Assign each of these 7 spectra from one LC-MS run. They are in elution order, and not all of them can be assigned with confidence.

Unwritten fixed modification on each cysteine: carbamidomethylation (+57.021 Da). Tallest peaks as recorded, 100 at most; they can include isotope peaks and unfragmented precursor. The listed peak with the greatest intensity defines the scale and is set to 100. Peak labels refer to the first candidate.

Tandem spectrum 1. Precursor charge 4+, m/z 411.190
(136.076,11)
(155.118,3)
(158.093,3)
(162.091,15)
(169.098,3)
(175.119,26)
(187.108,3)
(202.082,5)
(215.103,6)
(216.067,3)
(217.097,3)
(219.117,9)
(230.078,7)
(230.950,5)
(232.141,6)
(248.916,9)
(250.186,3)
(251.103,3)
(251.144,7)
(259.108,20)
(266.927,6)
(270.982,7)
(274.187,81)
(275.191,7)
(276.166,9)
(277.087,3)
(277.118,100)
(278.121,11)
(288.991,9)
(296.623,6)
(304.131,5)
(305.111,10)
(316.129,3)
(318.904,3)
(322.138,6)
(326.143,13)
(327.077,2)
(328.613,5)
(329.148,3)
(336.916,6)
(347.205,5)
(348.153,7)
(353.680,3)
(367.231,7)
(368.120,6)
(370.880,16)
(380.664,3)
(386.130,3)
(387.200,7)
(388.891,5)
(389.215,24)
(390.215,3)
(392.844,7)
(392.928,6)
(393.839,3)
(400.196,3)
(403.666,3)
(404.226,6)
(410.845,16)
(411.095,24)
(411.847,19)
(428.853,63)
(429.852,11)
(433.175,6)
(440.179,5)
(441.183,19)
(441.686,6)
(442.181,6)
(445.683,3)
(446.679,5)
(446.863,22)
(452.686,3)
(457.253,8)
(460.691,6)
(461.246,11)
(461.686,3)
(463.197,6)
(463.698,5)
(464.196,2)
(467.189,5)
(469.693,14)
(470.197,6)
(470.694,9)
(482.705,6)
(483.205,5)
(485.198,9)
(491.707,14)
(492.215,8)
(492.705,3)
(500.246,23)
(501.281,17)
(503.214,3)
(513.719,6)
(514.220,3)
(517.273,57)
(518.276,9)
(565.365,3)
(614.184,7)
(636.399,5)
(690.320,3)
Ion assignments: 175.119 [y1]; 276.166 [y2]; 404.226 [y3]; 501.281 [y4]; 251.144 [y4++]; 463.197 [y8++]; 513.719 [y9++]; 215.103 [b2]; 329.148 [b3]; 503.214 [b5]; 158.093 [y1-NH3]; 387.200 [y3-NH3]; 485.198 [b5-H2O]; 187.108 [a2]; 463.698 [y8++ iso1]; 464.196 [y8++ iso2]; 514.220 [y9++ iso1]
Top hit: VDNSSLTGESEPQTR plus a sodium ion in place of a proton (+21.982 Da), site not determined (0.40)

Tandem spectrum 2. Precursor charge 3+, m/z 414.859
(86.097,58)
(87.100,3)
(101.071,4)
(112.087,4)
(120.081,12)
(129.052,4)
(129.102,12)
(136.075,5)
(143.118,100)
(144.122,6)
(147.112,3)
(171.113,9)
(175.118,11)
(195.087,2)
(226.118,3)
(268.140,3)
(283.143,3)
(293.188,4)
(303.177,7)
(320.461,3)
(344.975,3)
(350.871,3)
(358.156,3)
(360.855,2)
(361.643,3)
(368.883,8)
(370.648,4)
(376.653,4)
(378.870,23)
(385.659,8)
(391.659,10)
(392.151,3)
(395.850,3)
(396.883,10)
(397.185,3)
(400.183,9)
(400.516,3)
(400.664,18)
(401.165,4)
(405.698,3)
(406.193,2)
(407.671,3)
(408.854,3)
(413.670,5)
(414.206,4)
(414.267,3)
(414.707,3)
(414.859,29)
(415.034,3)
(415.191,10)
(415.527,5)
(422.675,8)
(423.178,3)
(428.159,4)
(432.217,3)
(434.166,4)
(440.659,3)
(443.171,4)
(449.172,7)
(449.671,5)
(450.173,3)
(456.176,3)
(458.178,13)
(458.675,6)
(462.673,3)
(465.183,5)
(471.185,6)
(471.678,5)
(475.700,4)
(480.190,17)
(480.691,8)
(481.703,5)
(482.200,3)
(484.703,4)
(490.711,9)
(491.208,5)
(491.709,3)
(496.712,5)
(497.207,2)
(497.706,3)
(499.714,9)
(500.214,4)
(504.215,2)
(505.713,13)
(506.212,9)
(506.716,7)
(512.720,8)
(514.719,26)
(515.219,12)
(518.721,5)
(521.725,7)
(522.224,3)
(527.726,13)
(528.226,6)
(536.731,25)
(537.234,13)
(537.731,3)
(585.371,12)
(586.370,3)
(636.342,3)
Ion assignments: 175.118 [y1]; 303.177 [y2]; 422.675 [y7++]; 480.190 [y8++]; 320.461 [y8+++]; 536.731 [y9++]; 358.156 [y9+++]; 395.850 [y10+++]; 171.113 [b2]; 370.648 [y6-NH3++]; 471.185 [y8-H2O++]; 471.678 [y8-NH3++]; 527.726 [y9-H2O++]; 143.118 [a2]; 408.854 [p-H2O+++]; 414.859 [p+++]; 86.097 [immonium L/I]; 101.071 [immonium Q]; 112.087 [immonium R-NH3]; 87.100 [immonium L/I iso1]; 144.122 [a2 iso1]; 415.191 [p+++ iso1]; 415.527 [p+++ iso2]; 423.178 [y7++ iso1]; 480.691 [y8++ iso1]; 528.226 [y9-H2O++ iso1]; 537.234 [y9++ iso1]; 537.731 [y9++ iso2]
Top hit: GIIDSTVSEQR, carrying a calcium ion in place of two protons (+37.947 Da) at an undetermined site (0.90)

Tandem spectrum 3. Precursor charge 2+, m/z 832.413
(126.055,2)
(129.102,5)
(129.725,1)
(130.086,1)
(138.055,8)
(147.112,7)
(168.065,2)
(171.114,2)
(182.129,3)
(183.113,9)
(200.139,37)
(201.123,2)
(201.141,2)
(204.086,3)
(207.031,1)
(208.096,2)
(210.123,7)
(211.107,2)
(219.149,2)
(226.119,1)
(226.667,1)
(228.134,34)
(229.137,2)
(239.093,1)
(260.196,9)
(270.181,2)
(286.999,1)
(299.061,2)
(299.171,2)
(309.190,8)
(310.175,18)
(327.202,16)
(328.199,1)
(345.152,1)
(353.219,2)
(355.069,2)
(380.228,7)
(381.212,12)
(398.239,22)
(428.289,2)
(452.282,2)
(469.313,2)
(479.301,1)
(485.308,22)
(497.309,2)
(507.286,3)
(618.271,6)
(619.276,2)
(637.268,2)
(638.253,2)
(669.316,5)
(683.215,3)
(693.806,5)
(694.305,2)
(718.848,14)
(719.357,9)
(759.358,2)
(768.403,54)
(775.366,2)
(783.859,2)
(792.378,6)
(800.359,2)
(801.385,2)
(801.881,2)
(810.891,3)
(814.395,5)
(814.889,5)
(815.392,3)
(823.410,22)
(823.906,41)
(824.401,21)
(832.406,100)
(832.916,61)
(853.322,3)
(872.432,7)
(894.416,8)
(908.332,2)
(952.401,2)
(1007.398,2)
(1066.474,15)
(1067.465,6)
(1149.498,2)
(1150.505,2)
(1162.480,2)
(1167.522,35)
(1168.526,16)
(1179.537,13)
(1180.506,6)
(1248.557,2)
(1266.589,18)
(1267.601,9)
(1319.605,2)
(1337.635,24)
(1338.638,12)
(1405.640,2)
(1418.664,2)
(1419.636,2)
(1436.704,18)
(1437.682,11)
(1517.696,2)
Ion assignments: 147.112 [y1]; 260.196 [y2]; 428.289 [y4]; 485.308 [y5]; 872.432 [y9]; 1066.474 [y11]; 1167.522 [y12]; 1266.589 [y13]; 1337.635 [y14]; 669.316 [y14++]; 1436.704 [y15]; 718.848 [y15++]; 768.403 [y16++]; 228.134 [b2]; 327.202 [b3]; 398.239 [b4]; 497.309 [b5]; 792.378 [b8]; 1179.537 [b12]; 1517.696 [b16]; 129.102 [y1-H2O]; 130.086 [y1-NH3]; 1149.498 [y12-H2O]; 1150.505 [y12-NH3]; 1248.557 [y13-H2O]; 1319.605 [y14-H2O]; 1418.664 [y15-H2O]; 210.123 [b2-H2O]; 211.107 [b2-NH3]; 309.190 [b3-H2O]; 310.175 [b3-NH3]; 380.228 [b4-H2O]; 381.212 [b4-NH3]; 479.301 [b5-H2O]; 775.366 [b8-NH3]; 1162.480 [b12-NH3]; 200.139 [a2]; 469.313 [a5]; 823.410 [p-H2O++]; 823.906 [p-NH3++]; 171.114 [int VA]; 183.113 [int VT-H2O]; 201.123 [int VT]; 226.119 [int GPA]; 270.181 [int VVA]; 201.141 [a2 iso1]; 229.137 [b2 iso1]; 824.401 [p-NH3++ iso1]; 1168.526 [y12 iso1]; 1267.601 [y13 iso1]; 1338.638 [y14 iso1]
Top hit: QVVAVTGDGTNDGPALK + a sodium ion in place of a proton (+21.982 Da) (site open) (0.90)

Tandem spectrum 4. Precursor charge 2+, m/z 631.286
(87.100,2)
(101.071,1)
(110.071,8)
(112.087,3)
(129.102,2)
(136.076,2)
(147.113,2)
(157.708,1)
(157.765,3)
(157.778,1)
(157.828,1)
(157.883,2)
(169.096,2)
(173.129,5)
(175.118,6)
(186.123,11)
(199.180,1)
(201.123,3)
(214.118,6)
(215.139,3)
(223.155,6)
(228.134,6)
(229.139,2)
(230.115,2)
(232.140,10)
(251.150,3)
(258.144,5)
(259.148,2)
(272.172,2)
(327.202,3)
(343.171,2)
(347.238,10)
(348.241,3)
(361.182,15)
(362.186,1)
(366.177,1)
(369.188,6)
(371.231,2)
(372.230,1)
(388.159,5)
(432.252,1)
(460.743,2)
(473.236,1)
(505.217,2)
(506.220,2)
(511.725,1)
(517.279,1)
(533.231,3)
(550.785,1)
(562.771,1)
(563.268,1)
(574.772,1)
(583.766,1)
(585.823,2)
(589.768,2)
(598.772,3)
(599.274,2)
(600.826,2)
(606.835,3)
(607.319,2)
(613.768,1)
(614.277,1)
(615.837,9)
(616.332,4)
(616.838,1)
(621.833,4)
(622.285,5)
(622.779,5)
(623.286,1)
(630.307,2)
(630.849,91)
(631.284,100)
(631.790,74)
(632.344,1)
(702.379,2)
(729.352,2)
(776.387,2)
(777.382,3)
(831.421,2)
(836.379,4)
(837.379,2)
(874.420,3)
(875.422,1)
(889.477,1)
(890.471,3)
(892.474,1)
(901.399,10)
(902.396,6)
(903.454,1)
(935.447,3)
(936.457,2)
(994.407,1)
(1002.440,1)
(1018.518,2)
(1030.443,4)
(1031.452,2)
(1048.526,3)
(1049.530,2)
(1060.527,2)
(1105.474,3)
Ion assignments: 175.118 [y1]; 232.140 [y2]; 361.182 [y3]; 533.231 [y5]; 506.220 [y9++]; 251.150 [b2]; 366.177 [b3]; 729.352 [b6]; 901.399 [b8]; 1030.443 [b9]; 343.171 [y3-H2O]; 994.407 [y9-NH3]; 223.155 [a2]; 622.285 [p-H2O++]; 622.779 [p-NH3++]; 110.071 [immonium H]; 112.087 [immonium R-NH3]; 362.186 [y3 iso1]; 623.286 [p-NH3++ iso1]; 902.396 [b8 iso1]; 1031.452 [b9 iso1]
Top hit: HIDLVEGDEGR and a sodium ion in place of a proton (+21.982 Da), position not fixed by the fragments (0.90)

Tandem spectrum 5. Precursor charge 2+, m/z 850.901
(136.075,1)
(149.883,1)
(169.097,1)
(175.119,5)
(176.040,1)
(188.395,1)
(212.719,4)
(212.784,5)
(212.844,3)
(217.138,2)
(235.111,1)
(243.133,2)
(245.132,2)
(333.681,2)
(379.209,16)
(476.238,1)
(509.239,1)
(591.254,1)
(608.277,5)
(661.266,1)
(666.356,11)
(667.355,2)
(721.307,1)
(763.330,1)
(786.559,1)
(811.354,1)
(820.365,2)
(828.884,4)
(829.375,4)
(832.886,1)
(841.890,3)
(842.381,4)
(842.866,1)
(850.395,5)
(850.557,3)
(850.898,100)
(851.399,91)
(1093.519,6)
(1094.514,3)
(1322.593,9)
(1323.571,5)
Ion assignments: nothing assigned
Top hit: no confident match

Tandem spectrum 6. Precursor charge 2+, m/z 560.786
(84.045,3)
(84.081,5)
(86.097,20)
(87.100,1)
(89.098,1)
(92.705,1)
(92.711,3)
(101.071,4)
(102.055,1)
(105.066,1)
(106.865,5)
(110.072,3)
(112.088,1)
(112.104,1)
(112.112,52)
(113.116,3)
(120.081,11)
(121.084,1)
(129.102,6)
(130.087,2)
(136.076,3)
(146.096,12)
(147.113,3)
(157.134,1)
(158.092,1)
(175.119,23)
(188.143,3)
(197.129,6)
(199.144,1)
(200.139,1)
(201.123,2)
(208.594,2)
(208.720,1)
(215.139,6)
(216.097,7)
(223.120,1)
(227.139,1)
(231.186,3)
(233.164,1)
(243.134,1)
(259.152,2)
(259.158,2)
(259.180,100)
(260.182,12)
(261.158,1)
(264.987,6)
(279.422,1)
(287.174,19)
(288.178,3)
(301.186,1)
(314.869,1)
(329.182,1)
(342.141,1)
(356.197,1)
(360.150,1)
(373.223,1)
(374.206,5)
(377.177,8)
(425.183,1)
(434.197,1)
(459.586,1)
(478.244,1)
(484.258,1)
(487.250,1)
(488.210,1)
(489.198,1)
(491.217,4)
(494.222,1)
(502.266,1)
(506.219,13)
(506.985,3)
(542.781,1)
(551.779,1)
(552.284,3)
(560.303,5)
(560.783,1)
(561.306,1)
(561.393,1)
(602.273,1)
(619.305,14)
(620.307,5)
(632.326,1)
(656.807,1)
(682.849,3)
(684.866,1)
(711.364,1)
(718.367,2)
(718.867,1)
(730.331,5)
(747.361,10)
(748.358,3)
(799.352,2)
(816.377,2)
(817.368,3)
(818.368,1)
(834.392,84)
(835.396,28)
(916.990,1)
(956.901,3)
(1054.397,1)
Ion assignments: 175.119 [y1]; 377.177 [y3]; 506.219 [y4]; 619.305 [y5]; 747.361 [y6]; 834.392 [y7]; 287.174 [b2]; 374.206 [b3]; 502.266 [b4]; 158.092 [y1-NH3]; 360.150 [y3-NH3]; 488.210 [y4-H2O]; 602.273 [y5-NH3]; 730.331 [y6-NH3]; 816.377 [y7-H2O]; 817.368 [y7-NH3]; 356.197 [b3-H2O]; 484.258 [b4-H2O]; 146.096 [a1]; 259.180 [a2]; 551.779 [p-H2O++]; 560.783 [p++]; 201.123 [int LS]; 215.139 [int IE-CO]; 216.097 [int SQ]; 243.134 [int IE]; 329.182 [int LSQ]; 84.045 [immonium E-H2O]; 86.097 [immonium L/I]; 101.071 [immonium Q]; 102.055 [immonium E]; 112.088 [immonium R-NH3]; 120.081 [immonium F]; 87.100 [immonium L/I iso1]; 121.084 [immonium F iso1]; 260.182 [a2 iso1]; 288.178 [b2 iso1]; 620.307 [y5 iso1]; 748.358 [y6 iso1]; 818.368 [y7-NH3 iso1]; 835.396 [y7 iso1]
Top hit: (+26.02)-FLSQIESDR (0.65)

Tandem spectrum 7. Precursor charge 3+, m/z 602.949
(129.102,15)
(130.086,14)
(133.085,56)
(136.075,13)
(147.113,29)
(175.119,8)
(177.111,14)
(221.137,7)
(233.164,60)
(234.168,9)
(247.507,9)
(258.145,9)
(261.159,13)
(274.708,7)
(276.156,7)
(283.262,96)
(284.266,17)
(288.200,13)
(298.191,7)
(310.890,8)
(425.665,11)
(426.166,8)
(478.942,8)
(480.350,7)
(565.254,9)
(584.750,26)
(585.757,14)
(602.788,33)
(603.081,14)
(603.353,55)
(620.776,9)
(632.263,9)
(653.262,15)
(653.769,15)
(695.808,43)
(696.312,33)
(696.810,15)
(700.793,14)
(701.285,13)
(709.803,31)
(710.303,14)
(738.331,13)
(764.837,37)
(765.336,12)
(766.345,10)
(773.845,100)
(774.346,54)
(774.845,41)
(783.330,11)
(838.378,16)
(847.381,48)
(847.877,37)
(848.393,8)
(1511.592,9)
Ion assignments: 147.113 [y1]; 276.156 [y2]; 738.331 [y12++]; 773.845 [y13++]; 847.381 [y14++]; 565.254 [y14+++]; 261.159 [b2]; 129.102 [y1-H2O]; 130.086 [y1-NH3]; 258.145 [y2-H2O]; 764.837 [y13-H2O++]; 838.378 [y14-H2O++]; 233.164 [a2]; 136.075 [immonium Y]; 234.168 [a2 iso1]; 765.336 [y13-H2O++ iso1]; 774.346 [y13++ iso1]; 774.845 [y13++ iso2]; 847.877 [y14++ iso1]
Top hit: LFACYNDGVINLLEK with a calcium ion in place of two protons (+37.947 Da); the site is not settled (0.40)

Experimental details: Taxon: Mus musculus. The sample: medium: heavy lysine (13C6-lysine) diet. Digestion: trypsin. Run on Q Exactive, fragmented with HCD.